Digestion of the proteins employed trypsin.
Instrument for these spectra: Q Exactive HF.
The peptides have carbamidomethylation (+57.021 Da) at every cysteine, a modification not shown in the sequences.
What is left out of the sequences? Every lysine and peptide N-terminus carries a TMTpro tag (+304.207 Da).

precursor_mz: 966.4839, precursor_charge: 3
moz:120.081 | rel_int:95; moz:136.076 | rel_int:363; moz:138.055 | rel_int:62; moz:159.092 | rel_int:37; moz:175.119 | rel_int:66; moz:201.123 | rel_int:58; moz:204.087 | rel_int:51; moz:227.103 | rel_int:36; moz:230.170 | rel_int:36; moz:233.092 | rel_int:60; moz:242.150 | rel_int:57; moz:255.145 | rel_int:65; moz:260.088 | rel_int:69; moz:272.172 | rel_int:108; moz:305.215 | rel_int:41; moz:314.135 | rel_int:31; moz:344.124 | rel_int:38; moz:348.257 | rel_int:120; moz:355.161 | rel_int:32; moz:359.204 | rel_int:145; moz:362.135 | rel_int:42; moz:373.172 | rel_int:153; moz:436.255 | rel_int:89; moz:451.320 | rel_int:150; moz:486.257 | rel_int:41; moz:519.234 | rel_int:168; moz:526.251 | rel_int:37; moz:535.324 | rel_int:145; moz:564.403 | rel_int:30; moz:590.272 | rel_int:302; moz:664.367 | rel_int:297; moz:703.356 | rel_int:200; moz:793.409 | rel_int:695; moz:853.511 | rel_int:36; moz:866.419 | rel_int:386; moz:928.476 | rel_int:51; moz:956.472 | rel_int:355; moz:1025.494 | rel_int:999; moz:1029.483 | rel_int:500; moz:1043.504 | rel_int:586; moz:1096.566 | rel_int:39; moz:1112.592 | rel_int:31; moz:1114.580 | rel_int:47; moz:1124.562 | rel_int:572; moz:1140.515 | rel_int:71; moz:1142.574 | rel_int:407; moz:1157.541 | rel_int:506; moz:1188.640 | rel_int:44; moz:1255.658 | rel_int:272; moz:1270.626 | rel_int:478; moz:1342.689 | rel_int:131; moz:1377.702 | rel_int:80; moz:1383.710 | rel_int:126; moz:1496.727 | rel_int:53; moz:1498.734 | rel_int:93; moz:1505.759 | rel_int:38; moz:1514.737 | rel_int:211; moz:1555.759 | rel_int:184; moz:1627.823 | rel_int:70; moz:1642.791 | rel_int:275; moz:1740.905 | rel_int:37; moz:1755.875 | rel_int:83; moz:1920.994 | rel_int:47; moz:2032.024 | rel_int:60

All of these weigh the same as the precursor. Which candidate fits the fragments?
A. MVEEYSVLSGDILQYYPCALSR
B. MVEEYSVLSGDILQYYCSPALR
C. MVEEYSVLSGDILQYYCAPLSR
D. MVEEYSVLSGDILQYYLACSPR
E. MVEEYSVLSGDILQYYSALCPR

D: MVEEYSVLSGDILQYYLACSPR.

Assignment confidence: 0.99
Identified fragments: {"imm. Y": 136.076, "y1": 175.119, "int LS": 201.123, "int LQ": 242.150, "y2-NH3": 255.145, "int SGD": 260.088, "y2": 272.172, "intact tag": 305.215, "y3": 359.204, "int LSGD": 373.172, "b1": 436.255, "y4": 519.234, "b2": 535.324, "y5": 590.272, "b3": 664.367, "y6": 703.356, "b4": 793.409, "y7": 866.419, "a5": 928.476, "b5": 956.472, "b6-H2O": 1025.494, "y8": 1029.483, "b6": 1043.504, "a7": 1114.580, "b7-H2O": 1124.562, "y9-NH3": 1140.515, "b7": 1142.574, "y9": 1157.541, "b8": 1255.658, "y10": 1270.626, "b9": 1342.689, "y11": 1383.710, "b11-H2O": 1496.727, "y12": 1498.734, "b11": 1514.737, "y13": 1555.759, "b12": 1627.823, "y14": 1642.791, "b13": 1740.905, "y15": 1755.875, "b15": 2032.024}